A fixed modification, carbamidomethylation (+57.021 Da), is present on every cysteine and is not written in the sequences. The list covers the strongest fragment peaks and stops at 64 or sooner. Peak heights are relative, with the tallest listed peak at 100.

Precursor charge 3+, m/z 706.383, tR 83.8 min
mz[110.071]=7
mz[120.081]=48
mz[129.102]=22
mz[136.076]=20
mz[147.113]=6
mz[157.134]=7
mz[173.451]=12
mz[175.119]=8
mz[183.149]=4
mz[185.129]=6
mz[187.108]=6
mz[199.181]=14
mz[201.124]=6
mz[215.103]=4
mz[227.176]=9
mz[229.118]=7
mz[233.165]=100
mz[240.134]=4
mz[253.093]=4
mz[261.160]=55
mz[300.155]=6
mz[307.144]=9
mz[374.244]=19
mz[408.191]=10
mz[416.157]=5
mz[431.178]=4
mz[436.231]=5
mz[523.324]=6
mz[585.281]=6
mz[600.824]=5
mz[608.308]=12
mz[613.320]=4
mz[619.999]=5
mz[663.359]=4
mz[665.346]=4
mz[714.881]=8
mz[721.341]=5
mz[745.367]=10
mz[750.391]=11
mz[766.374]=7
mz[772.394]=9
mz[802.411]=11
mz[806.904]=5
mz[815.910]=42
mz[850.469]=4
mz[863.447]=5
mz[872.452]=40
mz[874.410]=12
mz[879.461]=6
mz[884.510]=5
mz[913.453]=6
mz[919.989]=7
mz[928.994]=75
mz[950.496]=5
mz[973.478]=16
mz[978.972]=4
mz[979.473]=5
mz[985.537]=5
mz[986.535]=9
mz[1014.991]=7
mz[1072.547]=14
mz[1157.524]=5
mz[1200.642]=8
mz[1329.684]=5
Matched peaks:
ion	m/z
y1 +K	147.113
y2 +C	307.144
y3 +T	408.191
y5 +SL	608.308
y6 +H	745.367
y7 +E	874.410
y8 +V	973.478
y9 +V	1072.547
y10 +K	1200.642
y10 2+	600.824
y11 +E	1329.684
y11 2+	665.346
y12 2+ +V	714.881
y13 2+ +D	772.394
y14 2+ +S	815.910
y15 2+ +L	872.452
y16 2+ +L	928.994
y17 2+ +I	985.537
b2 +FI	261.160
b3 +L	374.244
y1-H2O	129.102
y14-H2O 2+	806.904
y15-H2O 2+	863.447
y16-H2O 2+	919.989
a2	233.165
int. DV-CO	187.108
int. IL-CO	199.181
int. LS	201.124
int. DV	215.103
int. IL	227.176
int. VE	229.118
int. SDVE	431.178
imm H	110.071
imm F	120.081
Peptide: FILLSDVEKVVEHSLTCK
Reliability: 0.99
PTMs: only the fixed ones
Theoretical neutral mass: 2116.1238 Da
Share of listed intensity explained: 76%
Residues whose order the peaks leave open: S14-L15

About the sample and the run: Organisms in this study: Sulfurospirillum multivorans and Sulfurospirillum cavolei NBRC 109482. The digest was prepared with trypsin. Data were collected with HCD fragmentation on Orbitrap Fusion.